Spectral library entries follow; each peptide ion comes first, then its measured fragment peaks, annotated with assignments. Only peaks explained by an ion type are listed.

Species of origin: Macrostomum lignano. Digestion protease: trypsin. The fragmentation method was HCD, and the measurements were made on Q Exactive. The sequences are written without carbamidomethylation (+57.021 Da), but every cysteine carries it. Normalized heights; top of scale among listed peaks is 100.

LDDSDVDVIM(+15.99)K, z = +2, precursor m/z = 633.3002
> 129.102|50 "y1-H2O"
> 130.087|17 "y1-NH3"
> 147.113|28 "y1"
> 201.124|100 "a2"
> 203.067|19 "int. DS"
> 229.119|85 "b2"
> 230.150|21 "y2-CH4SO"
> 294.148|88 "y2"
> 300.083|16 "int. DDS-H2O"
> 318.093|23 "int. DDS"
> 343.234|26 "y3-CH4SO"
> 344.145|29 "b3"
> 407.233|53 "y3"
> 417.162|16 "int. DSDV"
> 433.120|16 "int. DDSD"
> 506.302|26 "y4"
> 557.330|24 "y5-CH4SO"
> 621.328|39 "y5"
> 720.396|22 "y6"
> 858.458|17 "y8-CH4SO"
> 973.484|29 "y9-CH4SO"
> 1037.483|25 "y9"
> 1088.511|25 "y10-CH4SO"
> 1152.512|22 "y10"
Confidence: 0.99

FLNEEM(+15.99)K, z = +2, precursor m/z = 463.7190
> 102.055|6 "immonium E"
> 120.081|100 "immonium F"
> 129.102|15 "y1-H2O"
> 130.086|4 "y1-NH3"
> 147.113|5 "y1"
> 230.150|6 "y2-CH4SO"
> 233.165|41 "a2"
> 244.093|6 "int. NE"
> 261.160|5 "b2"
> 294.148|10 "y2"
> 359.192|3 "y3-CH4SO"
> 373.135|5 "int. NEE"
> 405.180|5 "y3-H2O"
> 423.190|3 "y3"
> 488.235|2 "y4-CH4SO"
> 552.234|3 "y4"
> 602.278|21 "y5-CH4SO"
> 649.250|3 "y5-NH3"
> 666.277|15 "y5"
> 715.362|7 "y6-CH4SO"
> 779.361|4 "y6"
Confidence: 0.99